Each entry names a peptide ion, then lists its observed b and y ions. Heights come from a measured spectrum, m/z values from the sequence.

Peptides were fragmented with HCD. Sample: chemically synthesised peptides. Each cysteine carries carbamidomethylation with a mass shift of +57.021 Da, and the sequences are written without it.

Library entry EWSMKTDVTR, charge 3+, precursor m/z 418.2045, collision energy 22
175.119 (4) [y1],
276.167 (9) [y2],
296.158 (2) [y5(2+)],
360.206 (24) [y6(2+)],
375.235 (10) [y3],
425.726 (15) [y7(2+)],
469.242 (100) [y8(2+)],
490.262 (9) [y4],
562.282 (3) [y9(2+)],
591.310 (11) [y5],
719.405 (4) [y6]

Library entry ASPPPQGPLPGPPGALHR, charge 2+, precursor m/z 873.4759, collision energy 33
175.119 (6) [y1],
312.178 (1) [y2],
353.182 (2) [b4],
451.254 (3) [y9(2+)],
584.833 (2) [y12(2+)],
697.389 (18) [y14(2+)],
745.915 (60) [y15(2+)],
747.426 (3) [y7],
786.420 (2) [b17(2+)],
794.441 (100) [y16(2+)],
804.448 (2) [y8],
901.500 (18) [y9],
1111.637 (8) [y11],
1168.659 (9) [y12],
1296.717 (1) [y13],
1393.770 (15) [y14],
1490.823 (7) [y15]

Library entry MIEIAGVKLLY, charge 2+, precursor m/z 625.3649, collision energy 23
182.081 (94) [y1],
245.132 (80) [b2],
295.165 (31) [y2],
374.174 (100) [b3],
408.249 (4) [y3],
421.744 (3) [b8(2+)],
438.781 (1) [y8(2+)],
478.286 (30) [b9(2+)],
487.258 (43) [b4],
503.303 (14) [y9(2+)],
534.828 (27) [b10(2+)],
536.344 (34) [y4],
558.296 (43) [b5],
559.845 (6) [y10(2+)],
615.317 (8) [b6],
635.413 (10) [y5],
692.434 (86) [y6],
714.385 (22) [b7],
763.471 (86) [y7],
842.480 (6) [b8],
876.555 (39) [y8],
955.565 (48) [b9],
1005.598 (67) [y9],
1068.649 (53) [b10],
1118.682 (4) [y10]

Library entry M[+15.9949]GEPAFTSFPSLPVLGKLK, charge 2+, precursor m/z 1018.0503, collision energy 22
147.113 (2) [y1],
205.064 (16) [b2],
260.197 (3) [y2],
334.107 (27) [b3],
445.313 (10) [y4],
502.197 (9) [b5],
558.397 (5) [y5],
649.265 (21) [b6],
750.313 (12) [b7],
754.519 (22) [y7],
767.456 (2) [y14(2+)],
837.345 (7) [b8],
851.501 (100) [y16(2+)],
867.603 (3) [y8],
916.022 (4) [y17(2+)],
944.533 (3) [y18(2+)],
944.997 (4) [b18(2+)],
984.413 (17) [b9],
1051.687 (59) [y10],
1198.756 (11) [y11],
1281.582 (6) [b12],
1285.788 (16) [y12],
1386.836 (28) [y13],
1533.904 (15) [y14],
1590.787 (5) [b15],
1701.994 (19) [y16]

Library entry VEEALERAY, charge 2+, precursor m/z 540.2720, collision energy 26
182.081 (8) [y1],
229.118 (54) [b2],
253.118 (3) [y2],
326.177 (3) [y5(2+)],
358.161 (14) [b3],
409.219 (9) [y3],
414.217 (3) [b7(2+)],
426.217 (3) [y7(2+)],
429.198 (9) [b4],
449.735 (3) [b8(2+)],
490.738 (4) [y8(2+)],
538.262 (30) [y4],
542.282 (3) [b5],
651.346 (27) [y5],
722.383 (36) [y6],
827.426 (4) [b7],
851.426 (100) [y7],
898.463 (7) [b8],
980.468 (18) [y8]

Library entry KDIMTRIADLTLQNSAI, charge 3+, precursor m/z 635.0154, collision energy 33
132.102 (50) [y1],
203.139 (31) [y2],
244.129 (7) [b2],
290.171 (3) [y3],
357.213 (5) [b3],
404.214 (2) [y4],
429.747 (1) [b7(2+)],
465.265 (2) [b8(2+)],
488.254 (1) [b4],
522.779 (23) [b9(2+)],
579.321 (29) [b10(2+)],
629.845 (100) [b11(2+)],
686.387 (57) [b12(2+)],
745.403 (3) [b6],
746.404 (2) [y7],
750.416 (49) [b13(2+)],
807.438 (13) [b14(2+)],
830.459 (1) [y15(2+)],
850.954 (6) [b15(2+)],
858.487 (3) [b7],
886.472 (3) [b16(2+)],
929.524 (5) [b8],
1044.551 (10) [b9],
1045.552 (4) [y10],
1157.635 (8) [b10],
1158.636 (3) [y11],
1258.682 (9) [b11],
1371.766 (7) [b12]

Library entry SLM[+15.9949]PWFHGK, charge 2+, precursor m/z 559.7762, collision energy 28
147.113 (2) [y1],
201.123 (18) [b2],
204.134 (7) [y2],
341.193 (11) [y3],
348.159 (10) [b3],
386.200 (4) [y6(2+)],
459.718 (28) [y7(2+)],
488.262 (10) [y4],
516.260 (1) [y8(2+)],
674.341 (7) [y5],
771.394 (100) [y6],
915.418 (1) [b7],
918.429 (19) [y7]

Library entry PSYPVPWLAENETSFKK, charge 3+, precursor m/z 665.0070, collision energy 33
147.113 (13) [y1],
185.092 (43) [b2],
275.208 (18) [y2],
348.155 (44) [b3],
422.276 (12) [y3],
445.208 (29) [b4],
491.746 (3) [y8(2+)],
509.308 (16) [y4],
527.264 (15) [y9(2+)],
544.277 (93) [b5],
583.806 (8) [y10(2+)],
610.356 (26) [y5],
641.329 (26) [b6],
676.846 (6) [y11(2+)],
725.372 (93) [y12(2+)],
739.398 (13) [y6],
774.906 (3) [y13(2+)],
823.433 (11) [y14(2+)],
827.409 (49) [b7],
853.441 (42) [y7],
904.965 (7) [y15(2+)],
940.493 (5) [b8],
982.484 (43) [y8],
1011.530 (2) [b9],
1053.521 (100) [y9],
1166.605 (42) [y10],
1352.684 (10) [y11],
1449.737 (30) [y12]

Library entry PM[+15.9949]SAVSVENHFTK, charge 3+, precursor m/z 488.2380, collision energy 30
147.113 (58) [y1],
245.095 (55) [b2],
248.160 (12) [y2],
266.648 (7) [y4(2+)],
323.669 (12) [y5(2+)],
332.127 (28) [b3],
388.190 (9) [y6(2+)],
395.229 (32) [y3],
403.165 (67) [b4],
437.725 (35) [y7(2+)],
481.241 (13) [y8(2+)],
502.233 (67) [b5],
530.775 (13) [y9(2+)],
532.288 (32) [y4],
534.743 (22) [b10(2+)],
589.265 (57) [b6],
609.809 (23) [y11(2+)],
646.331 (72) [y5],
775.373 (100) [y6],
874.442 (35) [y7],
961.474 (71) [y8],
1060.542 (25) [y9]

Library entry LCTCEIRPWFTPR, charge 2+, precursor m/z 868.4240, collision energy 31
175.119 (35) [y1],
272.172 (30) [y2],
274.122 (29) [b2],
373.219 (12) [y3],
375.170 (9) [b3],
480.264 (5) [y7(2+)],
520.288 (9) [y4],
536.806 (64) [y8(2+)],
601.327 (5) [y9(2+)],
664.243 (15) [b5],
681.343 (10) [y10(2+)],
706.367 (7) [y5],
731.867 (18) [y11(2+)],
777.327 (4) [b6],
803.420 (100) [y6],
811.882 (10) [y12(2+)],
933.428 (42) [b7],
1216.560 (10) [b9],
1363.629 (17) [b10],
1464.676 (34) [b11]

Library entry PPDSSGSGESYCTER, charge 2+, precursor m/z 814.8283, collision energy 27
175.119 (1) [y1],
310.140 (2) [b3],
766.302 (14) [y14(2+)],
815.335 (100) [y6],
1001.399 (2) [y8],
1088.431 (1) [y9],
1145.453 (2) [y10],
1232.485 (1) [y11],
1319.517 (2) [y12],
1434.544 (2) [y13],
1531.597 (2) [y14]

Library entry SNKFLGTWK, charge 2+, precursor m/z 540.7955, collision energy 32
147.113 (32) [y1],
202.082 (21) [b2],
330.177 (9) [b3],
333.192 (28) [y2],
434.240 (8) [y3],
440.258 (31) [y7(2+)],
477.246 (20) [b4],
491.261 (43) [y4],
497.279 (13) [y8(2+)],
590.330 (8) [b5],
604.345 (58) [y5],
647.351 (2) [b6],
748.399 (5) [b7],
751.414 (100) [y6],
879.509 (30) [y7],
934.478 (3) [b8],
993.552 (1) [y8]